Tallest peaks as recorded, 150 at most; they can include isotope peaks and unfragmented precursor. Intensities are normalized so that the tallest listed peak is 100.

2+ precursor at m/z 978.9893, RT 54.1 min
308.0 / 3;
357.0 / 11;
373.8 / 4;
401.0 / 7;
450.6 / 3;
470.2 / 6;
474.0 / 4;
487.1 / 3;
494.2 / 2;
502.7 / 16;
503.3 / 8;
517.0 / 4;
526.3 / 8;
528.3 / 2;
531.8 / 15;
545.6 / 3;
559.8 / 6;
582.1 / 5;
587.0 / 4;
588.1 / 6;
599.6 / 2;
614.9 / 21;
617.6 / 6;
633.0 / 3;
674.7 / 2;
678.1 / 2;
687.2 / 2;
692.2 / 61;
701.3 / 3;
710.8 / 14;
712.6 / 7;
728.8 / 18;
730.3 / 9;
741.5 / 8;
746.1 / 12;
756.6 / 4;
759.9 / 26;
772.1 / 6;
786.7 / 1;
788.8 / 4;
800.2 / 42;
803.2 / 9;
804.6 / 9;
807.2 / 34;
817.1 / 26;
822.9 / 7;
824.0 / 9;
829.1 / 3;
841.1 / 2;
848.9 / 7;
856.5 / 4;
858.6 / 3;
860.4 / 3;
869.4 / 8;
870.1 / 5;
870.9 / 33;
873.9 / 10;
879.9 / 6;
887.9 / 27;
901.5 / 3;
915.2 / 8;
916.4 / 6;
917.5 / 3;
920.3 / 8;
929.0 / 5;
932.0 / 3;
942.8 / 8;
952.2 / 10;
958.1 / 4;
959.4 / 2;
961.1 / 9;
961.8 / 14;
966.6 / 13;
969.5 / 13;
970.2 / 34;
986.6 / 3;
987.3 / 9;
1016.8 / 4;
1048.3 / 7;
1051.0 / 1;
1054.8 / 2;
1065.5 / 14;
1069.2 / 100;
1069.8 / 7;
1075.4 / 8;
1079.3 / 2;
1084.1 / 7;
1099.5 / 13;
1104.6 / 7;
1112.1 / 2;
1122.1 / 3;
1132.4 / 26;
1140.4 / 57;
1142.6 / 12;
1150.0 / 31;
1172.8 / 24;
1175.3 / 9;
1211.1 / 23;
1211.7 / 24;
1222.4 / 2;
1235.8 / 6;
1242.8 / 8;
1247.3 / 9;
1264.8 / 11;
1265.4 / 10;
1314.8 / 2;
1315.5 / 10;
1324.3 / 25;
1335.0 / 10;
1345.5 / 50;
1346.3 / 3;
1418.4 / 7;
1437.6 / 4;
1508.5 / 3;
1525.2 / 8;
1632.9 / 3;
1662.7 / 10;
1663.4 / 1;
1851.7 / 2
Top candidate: QEDFILAAVYDPFATEK (prob. 99%)
Chemical formula: C91H133N19O29
Explained intensity: 44%
Cleavages seen: 8 of 16
Protein: 4-hydroxy-tetrahydrodipicolinate reductase (dapB, A0A2T5ILL8)
Protein positions: 23-39
Taxon: Trichococcus patagoniensis
Order not shown by the fragments: Q1-F4, P12-K17
Identified fragments: 692.2 = y6, 807.2 = y7 +D, 970.2 = y8 +Y, 1069.2 = y9 +V, 1140.4 = y10 +A, 1211.1 = y11 +A, 1324.3 = y12 +L, 1437.6 = y13 +I, 633.0 = b5, 746.1 = b6 +L, 817.1 = b7 +A, 987.3 = b9 +AV, 1265.4 = b11 +YD, 952.2 = y8-H2O, 614.9 = b5-H2O, 800.2 = b7-NH3, 1132.4 = b10-H2O, 1247.3 = b11-H2O, 1345.5 = b12-NH3, 969.5 = parent-H2O++, 1346.3 = b12-NH3 iso1

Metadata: The analysed material came from Trichococcus patagoniensis. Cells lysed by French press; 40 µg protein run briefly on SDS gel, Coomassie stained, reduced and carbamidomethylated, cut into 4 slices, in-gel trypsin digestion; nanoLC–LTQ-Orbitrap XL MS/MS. Experimental condition: strain: DSM 18806T; material: cells; treatment: growth at 30 °C; extract: French press lysate, in-gel tryptic digest; fraction: gel slice c. The proteins were cleaved with trypsin. Acquired with CID fragmentation. Fragments were measured at unit resolution, so match them within 0.5 m/z.